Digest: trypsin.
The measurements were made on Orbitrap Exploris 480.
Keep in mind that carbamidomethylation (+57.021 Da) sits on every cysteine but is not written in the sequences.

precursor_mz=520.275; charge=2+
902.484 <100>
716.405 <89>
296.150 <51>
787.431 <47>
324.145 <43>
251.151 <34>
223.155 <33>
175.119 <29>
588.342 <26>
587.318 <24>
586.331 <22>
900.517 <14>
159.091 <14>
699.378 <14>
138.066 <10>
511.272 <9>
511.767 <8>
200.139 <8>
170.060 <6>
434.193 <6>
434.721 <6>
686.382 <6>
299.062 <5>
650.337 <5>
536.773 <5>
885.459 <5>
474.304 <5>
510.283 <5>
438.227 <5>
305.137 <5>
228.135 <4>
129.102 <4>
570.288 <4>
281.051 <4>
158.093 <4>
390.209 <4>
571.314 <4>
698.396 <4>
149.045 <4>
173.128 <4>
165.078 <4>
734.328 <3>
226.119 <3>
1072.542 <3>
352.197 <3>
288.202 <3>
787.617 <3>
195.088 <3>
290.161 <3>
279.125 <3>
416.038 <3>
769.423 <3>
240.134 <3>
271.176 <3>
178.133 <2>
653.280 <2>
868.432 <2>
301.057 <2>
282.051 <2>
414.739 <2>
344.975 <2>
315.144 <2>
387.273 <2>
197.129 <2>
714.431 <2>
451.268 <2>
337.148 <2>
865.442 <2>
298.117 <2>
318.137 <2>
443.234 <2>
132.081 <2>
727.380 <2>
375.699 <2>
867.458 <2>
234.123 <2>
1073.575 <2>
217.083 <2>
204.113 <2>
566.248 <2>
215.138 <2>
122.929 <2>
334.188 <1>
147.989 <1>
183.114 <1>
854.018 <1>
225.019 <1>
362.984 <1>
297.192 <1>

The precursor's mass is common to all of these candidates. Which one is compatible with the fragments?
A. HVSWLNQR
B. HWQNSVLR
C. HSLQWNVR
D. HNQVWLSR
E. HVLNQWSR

B: HWQNSVLR.

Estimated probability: 0.99
Annotated peaks: 158.09 is y1-NH3+ | 159.09 is immonium W | 175.12 is y1+ | 271.18 is y2-NH3+ | 288.20 is y2+ | 296.15 is a2+ | 315.14 is internal WQ | 318.14 is b5-H2O++ | 324.15 is b2+ | 387.27 is y3+ | 434.19 is b3-H2O+ | 443.23 is y7-NH3++ | 474.30 is y4+ | 511.27 is parent-H2O++ | 511.77 is parent-NH3++ | 566.25 is b4+ | 588.34 is y5+ | 653.28 is b5+ | 698.40 is y6-H2O+ | 699.38 is y6-NH3+ | 716.41 is y6+ | 885.46 is y7-NH3+ | 902.48 is y7+
Probable second peptide in the scan: HLTVPVSER (2+, m/z 519.29): 251.15 is b2+ | 352.20 is b3+ | 451.27 is b4+ | 587.32 is y5+ | 686.38 is y6+ | 787.43 is y7+ | 900.52 is y8+